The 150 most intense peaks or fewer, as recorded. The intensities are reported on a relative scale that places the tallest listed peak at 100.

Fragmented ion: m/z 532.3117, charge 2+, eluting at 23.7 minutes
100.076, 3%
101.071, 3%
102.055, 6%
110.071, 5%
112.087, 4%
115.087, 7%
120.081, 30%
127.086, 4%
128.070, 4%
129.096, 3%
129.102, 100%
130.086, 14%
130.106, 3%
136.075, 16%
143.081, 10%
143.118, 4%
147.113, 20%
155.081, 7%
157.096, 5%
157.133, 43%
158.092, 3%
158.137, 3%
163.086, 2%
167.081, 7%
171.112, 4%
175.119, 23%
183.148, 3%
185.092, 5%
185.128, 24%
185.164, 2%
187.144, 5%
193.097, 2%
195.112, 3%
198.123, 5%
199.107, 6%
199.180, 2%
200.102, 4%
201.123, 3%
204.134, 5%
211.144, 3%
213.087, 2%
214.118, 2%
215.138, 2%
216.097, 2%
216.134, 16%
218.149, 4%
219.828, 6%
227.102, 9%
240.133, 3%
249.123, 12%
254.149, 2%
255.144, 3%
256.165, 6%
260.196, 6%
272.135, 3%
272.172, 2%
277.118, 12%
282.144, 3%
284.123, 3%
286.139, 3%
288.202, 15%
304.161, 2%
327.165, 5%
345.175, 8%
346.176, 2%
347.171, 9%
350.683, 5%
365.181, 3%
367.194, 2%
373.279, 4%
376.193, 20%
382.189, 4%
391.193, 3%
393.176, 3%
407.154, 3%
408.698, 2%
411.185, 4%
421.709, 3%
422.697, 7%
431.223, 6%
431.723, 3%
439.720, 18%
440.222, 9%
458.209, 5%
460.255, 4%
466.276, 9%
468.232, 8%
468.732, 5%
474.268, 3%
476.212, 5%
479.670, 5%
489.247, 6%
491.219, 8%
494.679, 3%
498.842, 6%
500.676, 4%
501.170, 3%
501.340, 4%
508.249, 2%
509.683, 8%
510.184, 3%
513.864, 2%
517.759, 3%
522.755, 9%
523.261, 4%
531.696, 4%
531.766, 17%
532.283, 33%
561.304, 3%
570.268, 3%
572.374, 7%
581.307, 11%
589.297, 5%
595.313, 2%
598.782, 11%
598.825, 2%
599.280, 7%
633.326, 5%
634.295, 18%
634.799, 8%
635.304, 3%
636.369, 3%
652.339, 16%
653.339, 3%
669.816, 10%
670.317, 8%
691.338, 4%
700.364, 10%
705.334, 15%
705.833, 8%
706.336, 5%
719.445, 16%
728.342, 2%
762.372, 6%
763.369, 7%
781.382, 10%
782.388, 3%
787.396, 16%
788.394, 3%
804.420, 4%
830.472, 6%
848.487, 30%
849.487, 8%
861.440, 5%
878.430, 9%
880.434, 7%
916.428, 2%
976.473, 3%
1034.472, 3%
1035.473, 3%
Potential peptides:
1. SKEFAQIIK [high, 99%]
Modified residues: none | Theoretical neutral mass: 1062.6073 Da | Precursor mass error: +1.4 ppm | Intensity explained: 31% | Bonds covered: 7 of 8 | Source protein: Fumarate hydratase, mitochondrial (FH, P07954) | Protein's organism: Homo sapiens | Order taken from the database: S1-K2
Annotation: 129.102 is y1-H2O, 848.487 is y7, 120.081 is imm F, 147.113 is y1, 216.134 is b2, 787.396 is b7-NH3, 719.445 is y6, 130.086 is y1-NH3, 347.171 is internal FAQ, 345.175 is b3, 849.487 is y7 M+1, 572.374 is y5, 199.107 is b2-NH3, 830.472 is y7-H2O, 260.196 is y2, 102.055 is imm E, 476.212 is internal EFAQ, 327.165 is b3-H2O, 198.123 is b2-H2O, 691.338 is b6, 460.255 is internal FAQI, 804.420 is b7, 373.279 is y3, 501.340 is y4, 101.071 is imm Q, 130.106 is y1-H2O M+1, 788.394 is b7-NH3 M+1, 282.144 is b5 2+, 346.176 is b3 M+1

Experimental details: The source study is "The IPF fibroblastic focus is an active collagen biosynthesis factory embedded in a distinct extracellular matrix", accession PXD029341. organism=Homo sapiens. The sample: material: lung tissue, laser capture microdissected; clinical group: non-fibrotic control. Proteolysis: trypsin. Setup: Q Exactive HF, HCD.